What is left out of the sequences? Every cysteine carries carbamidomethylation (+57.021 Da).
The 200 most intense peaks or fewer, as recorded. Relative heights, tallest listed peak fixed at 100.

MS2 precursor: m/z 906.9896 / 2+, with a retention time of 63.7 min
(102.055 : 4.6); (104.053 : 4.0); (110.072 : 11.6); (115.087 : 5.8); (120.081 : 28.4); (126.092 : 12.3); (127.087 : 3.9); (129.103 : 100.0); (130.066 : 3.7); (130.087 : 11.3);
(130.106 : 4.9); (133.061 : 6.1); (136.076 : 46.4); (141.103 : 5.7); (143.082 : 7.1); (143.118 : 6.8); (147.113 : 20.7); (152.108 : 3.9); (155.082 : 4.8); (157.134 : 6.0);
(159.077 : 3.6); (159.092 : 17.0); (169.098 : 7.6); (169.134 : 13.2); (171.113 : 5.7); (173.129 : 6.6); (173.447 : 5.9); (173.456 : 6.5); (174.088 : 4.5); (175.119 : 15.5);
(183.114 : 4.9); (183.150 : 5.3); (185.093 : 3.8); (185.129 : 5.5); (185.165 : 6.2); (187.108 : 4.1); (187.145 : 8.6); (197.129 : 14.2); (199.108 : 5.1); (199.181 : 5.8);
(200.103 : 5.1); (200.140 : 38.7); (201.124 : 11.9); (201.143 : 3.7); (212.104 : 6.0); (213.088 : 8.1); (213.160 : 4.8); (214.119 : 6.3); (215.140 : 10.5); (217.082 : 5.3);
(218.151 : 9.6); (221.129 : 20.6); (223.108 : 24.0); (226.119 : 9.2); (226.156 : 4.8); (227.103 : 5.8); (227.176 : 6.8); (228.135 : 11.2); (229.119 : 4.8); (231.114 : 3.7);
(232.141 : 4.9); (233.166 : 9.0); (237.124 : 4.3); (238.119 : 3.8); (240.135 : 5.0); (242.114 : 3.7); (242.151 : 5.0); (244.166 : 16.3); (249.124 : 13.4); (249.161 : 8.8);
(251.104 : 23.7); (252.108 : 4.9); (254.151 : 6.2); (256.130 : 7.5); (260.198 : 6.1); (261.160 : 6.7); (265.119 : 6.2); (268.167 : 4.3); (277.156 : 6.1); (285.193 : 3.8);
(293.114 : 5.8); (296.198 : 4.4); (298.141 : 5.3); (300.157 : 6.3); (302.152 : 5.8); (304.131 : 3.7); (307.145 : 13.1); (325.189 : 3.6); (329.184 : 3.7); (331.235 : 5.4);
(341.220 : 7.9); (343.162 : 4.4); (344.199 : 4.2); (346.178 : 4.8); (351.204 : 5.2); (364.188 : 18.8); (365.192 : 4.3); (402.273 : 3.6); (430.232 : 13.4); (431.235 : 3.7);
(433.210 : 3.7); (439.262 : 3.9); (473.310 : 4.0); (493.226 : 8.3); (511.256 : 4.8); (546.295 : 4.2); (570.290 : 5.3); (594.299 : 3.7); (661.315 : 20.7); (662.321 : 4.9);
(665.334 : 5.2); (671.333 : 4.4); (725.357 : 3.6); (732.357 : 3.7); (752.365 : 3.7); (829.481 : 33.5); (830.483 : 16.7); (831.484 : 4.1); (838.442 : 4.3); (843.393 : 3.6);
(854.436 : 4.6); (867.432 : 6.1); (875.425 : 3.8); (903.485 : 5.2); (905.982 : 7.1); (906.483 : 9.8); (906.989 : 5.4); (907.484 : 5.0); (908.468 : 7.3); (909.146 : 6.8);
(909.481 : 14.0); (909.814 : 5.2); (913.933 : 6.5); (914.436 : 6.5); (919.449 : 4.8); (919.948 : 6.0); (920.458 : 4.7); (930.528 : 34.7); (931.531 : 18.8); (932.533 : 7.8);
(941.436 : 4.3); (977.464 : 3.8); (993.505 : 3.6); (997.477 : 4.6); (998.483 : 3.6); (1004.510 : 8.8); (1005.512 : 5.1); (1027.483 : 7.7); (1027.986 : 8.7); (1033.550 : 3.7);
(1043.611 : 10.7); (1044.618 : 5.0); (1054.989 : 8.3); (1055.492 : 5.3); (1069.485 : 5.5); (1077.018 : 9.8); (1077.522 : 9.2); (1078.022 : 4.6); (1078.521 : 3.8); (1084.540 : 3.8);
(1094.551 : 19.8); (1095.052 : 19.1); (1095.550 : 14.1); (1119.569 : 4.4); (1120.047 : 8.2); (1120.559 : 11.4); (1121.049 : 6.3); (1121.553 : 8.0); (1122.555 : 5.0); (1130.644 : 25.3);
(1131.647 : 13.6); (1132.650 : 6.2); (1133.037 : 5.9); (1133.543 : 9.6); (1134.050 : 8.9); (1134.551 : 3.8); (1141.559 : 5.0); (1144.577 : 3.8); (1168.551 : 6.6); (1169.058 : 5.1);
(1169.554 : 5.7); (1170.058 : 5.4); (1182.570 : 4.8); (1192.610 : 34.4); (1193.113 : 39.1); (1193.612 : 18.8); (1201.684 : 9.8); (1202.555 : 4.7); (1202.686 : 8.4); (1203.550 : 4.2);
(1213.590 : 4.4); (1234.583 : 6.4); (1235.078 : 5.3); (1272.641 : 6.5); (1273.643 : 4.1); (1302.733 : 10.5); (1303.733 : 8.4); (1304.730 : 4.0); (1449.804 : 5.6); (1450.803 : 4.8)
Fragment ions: {"147.11": "y1", "260.20": "y2", "331.24": "y3", "402.27": "y4", "473.31": "y5", "829.48": "y9", "930.53": "y10", "1043.61": "y11", "1130.64": "y12", "1201.68": "y13", "1302.73": "y14", "1449.80": "y15", "251.10": "b2", "364.19": "b3", "511.26": "b4", "129.10": "y1-H2O", "130.09": "y1-NH3", "346.18": "b3-H2O", "594.30": "b5-H2O", "665.33": "b6-H2O", "752.37": "b7-H2O", "223.11": "a2", "906.99": "precursor^2+", "214.12": "AAA internal", "238.12": "PAS-H2O internal", "256.13": "PAS internal", "120.08": "immonium F", "136.08": "immonium Y", "130.11": "y1-H2O 13C", "252.11": "b2 13C", "365.19": "b3 13C", "830.48": "y9 13C", "831.48": "y9 13C2", "907.48": "precursor^2+ 13C", "931.53": "y10 13C", "932.53": "y10 13C2", "1044.62": "y11 13C", "1131.65": "y12 13C", "1132.65": "y12 13C2", "1202.69": "y13 13C", "1303.73": "y14 13C", "1304.73": "y14 13C2", "1450.80": "y15 13C"}
Best candidate: SYIFTASITPASTAAALK
ID confidence: 0.99
Chemical formula: C83H133N19O26; Calculated monoisotopic mass: 1811.9669 Da; Precursor mass error: -1.3 ppm; Backbone bonds with an ion: 13 of 17; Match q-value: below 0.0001; Measured neutral mass: 1811.965 Da

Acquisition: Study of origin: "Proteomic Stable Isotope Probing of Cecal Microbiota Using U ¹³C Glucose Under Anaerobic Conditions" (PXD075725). Experimental condition: organism: mouse cecal microbiota; treatment: 100% U-13C glucose labelling; medium: deoxygenated M9 medium with 0.3 g/L sodium thioglycolate; setting: anaerobic incubation. The digesting enzyme was trypsin. The mass spectrometer used was Orbitrap Fusion Lumos, with HCD as the fragmentation method.